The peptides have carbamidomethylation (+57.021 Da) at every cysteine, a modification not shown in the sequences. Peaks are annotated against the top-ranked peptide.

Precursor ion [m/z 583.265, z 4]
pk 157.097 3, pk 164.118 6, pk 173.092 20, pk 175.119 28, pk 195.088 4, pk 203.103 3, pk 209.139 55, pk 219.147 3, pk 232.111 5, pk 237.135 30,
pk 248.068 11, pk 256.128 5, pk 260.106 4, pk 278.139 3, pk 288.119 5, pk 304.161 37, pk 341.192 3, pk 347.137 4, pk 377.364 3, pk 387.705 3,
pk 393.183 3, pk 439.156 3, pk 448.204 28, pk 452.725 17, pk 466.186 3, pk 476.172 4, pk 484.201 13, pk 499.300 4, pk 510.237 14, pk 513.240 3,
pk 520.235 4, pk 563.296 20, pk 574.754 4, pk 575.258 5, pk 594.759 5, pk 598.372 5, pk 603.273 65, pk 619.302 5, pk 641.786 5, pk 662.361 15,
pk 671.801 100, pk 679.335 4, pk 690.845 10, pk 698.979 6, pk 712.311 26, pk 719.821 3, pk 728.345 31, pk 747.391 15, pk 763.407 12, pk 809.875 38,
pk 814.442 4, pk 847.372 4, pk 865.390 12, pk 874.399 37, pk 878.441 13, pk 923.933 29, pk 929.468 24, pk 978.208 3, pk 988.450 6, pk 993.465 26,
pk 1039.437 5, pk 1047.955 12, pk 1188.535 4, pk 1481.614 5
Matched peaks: 671.801 [y11^2], 603.273 [y10^2], 209.139 [a2], 809.875 [y13^2], 304.161 [y2], 874.399 [y14^2], 728.345 [y12^2], 237.135 [b2], 923.933 [y15^2], 175.119 [y1], 448.204 [y11^3], 712.311 [b6], 452.725 [y7^2], 510.237 [y8^2], 484.201 [b4], 865.390 [y14-H2O^2], 248.068 [int. SC], 988.450 [b8], 619.302 [y5], 232.111 [int. CV-CO], 575.258 [y9^2+i], 594.759 [y10-NH3^2], 260.106 [int. CV], 520.235 [y4], 574.754 [y9^2], 847.372 [b14-H2O^2], 195.088 [int. HG], 347.137 [int. VSC], 466.186 [b4-H2O], 719.821 [y12-NH3^2], 439.156 [int. HGED]
Possible sequences:
1) HVSCVEYIHGEDREVSEER	almost certain, 99%
Modified residues: only the fixed ones; Molecular formula: C96H148N30O36S; Intensity explained: 71%; Backbone bonds with an ion: 14 of 18; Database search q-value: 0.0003; Taxon: Salmo salar; Measured neutral mass: 2329.031 Da; Stretches of unproven order: H1-V2, S3-C4, R13-E14, S16-E17
Likely interfering peptide: TADDTVQM[Oxidation]IR [z=2] - 173.092 [b2], 288.119 [b3], 563.296 [y4], 662.361 [y5], 763.407 [y6], 878.441 [y7], 993.465 [y8]

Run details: Taxonomy: Salmo salar. Experimental condition: material: blood plasma. The protein sample was treated with trypsin for digestion. Instrument | Q Exactive.